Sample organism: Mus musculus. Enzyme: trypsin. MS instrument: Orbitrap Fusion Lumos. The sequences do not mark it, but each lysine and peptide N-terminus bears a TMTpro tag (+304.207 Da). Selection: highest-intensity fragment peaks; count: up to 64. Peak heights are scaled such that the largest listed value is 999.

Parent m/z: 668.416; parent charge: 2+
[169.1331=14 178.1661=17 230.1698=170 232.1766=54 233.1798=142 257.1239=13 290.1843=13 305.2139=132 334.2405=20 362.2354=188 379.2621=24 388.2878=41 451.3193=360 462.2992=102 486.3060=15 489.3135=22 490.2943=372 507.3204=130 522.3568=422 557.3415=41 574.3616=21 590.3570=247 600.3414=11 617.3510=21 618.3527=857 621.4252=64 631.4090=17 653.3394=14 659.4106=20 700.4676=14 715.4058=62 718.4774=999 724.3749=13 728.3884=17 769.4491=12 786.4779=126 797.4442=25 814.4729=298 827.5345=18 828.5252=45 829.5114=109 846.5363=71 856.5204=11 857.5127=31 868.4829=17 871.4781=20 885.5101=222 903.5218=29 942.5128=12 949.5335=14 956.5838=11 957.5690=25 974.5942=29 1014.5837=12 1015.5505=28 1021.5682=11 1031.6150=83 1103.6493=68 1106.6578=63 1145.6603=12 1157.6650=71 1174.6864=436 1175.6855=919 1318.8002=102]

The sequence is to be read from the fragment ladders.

For the precursor at m/z 668.416 in charge state 2+, the neutral mass is 1334.817 Da.

y series read C-terminus first; origin at water plus a proton (19.018):
y1 451.3193: +432.3015 = K(+304.21)
y2 522.3568: +71.0375 = A
y3 621.4252: +99.0684 = V
y4 718.4774: +97.0522 = P
y5 846.5363: +128.0589 = Q
y6 974.5942: +128.0579 = Q
From: last y ion; to: whole peptide (MH+); difference: 361.23 = G with the terminal +304.21

The b series is read from the N-terminus and starts from a proton (1.007):
b1 362.2354: +361.2281 = G with the terminal +304.21
b2 490.2943: +128.0589 = Q
b3 618.3527: +128.0584 = Q
b4 715.4058: +97.0531 = P
b5 814.4729: +99.0671 = V
b6 885.5101: +71.0372 = A
Delta mass, final b ion to full peptide (MH+ minus water): 432.30 = K(+304.21)

The peptide assignment is GQQPVAK, for which the calculated mass is 1334.817 Da.

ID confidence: confident
Fragment matches: [(451.3193, "y1 +K"), (522.3568, "y2 +A"), (621.4252, "y3 +V"), (718.4774, "y4 +P"), (846.5363, "y5 +Q"), (974.5942, "y6 +Q"), (362.2354, "b1 +G"), (490.2943, "b2 +Q"), (618.3527, "b3 +Q"), (715.4058, "b4 +P"), (814.4729, "b5 +V"), (885.5101, "b6 +A"), (700.4676, "y4-18"), (829.5114, "y5-17"), (957.5690, "y6-17"), (600.3414, "b3-18"), (797.4442, "b5-17"), (868.4829, "b6-17"), (334.2405, "a1"), (462.2992, "a2"), (590.3570, "a3"), (786.4779, "a5"), (857.5127, "a6"), (659.4106, "p-18^2"), (257.1239, "internal-QQ"), (305.2139, "cleaved tag")]